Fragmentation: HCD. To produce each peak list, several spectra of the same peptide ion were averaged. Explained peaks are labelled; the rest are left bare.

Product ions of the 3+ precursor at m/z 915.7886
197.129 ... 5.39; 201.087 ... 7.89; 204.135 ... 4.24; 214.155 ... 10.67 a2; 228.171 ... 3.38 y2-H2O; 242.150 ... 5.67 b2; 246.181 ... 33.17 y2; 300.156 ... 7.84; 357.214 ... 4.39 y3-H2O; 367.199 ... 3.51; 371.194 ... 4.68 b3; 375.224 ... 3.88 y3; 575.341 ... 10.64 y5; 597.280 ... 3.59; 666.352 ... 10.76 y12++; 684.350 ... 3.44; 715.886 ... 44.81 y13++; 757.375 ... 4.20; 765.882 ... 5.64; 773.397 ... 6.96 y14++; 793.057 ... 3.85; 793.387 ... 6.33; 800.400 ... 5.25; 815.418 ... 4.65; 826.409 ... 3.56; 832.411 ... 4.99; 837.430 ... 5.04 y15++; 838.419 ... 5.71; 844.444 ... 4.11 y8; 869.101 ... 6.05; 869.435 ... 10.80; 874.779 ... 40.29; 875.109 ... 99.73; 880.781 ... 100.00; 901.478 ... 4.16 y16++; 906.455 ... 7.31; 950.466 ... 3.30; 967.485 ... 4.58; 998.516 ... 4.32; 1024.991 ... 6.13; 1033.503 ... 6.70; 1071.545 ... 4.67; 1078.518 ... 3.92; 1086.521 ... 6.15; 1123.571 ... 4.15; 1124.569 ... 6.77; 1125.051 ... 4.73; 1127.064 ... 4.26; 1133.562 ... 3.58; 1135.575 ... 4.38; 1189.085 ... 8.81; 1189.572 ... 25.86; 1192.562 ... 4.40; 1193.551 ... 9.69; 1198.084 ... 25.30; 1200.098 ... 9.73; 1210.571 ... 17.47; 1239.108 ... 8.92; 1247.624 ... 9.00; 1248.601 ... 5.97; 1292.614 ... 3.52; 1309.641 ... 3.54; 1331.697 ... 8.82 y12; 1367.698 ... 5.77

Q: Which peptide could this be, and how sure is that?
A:
1. QLEQEQM[Carbamidomethyl]KQDVPSFRPGDTVEVK (prob. 85%)
2. QLEQE[Carbamidomethyl]QMKQDVPSFRPGDTVEVK (prob. 10%)
The fragments leave the site open.

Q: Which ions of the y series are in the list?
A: y2, y3, y5, y8, y12, y13, y14, y15 and y16.

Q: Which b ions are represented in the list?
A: b2 and b3.

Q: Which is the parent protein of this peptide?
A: Large ribosomal subunit protein bL19 (rplS, P0A7K6), residues 7 to 29.

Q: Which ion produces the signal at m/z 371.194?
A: Peak at m/z 371.194, assigned b3: the first 3 residues (QLE), charge 1+.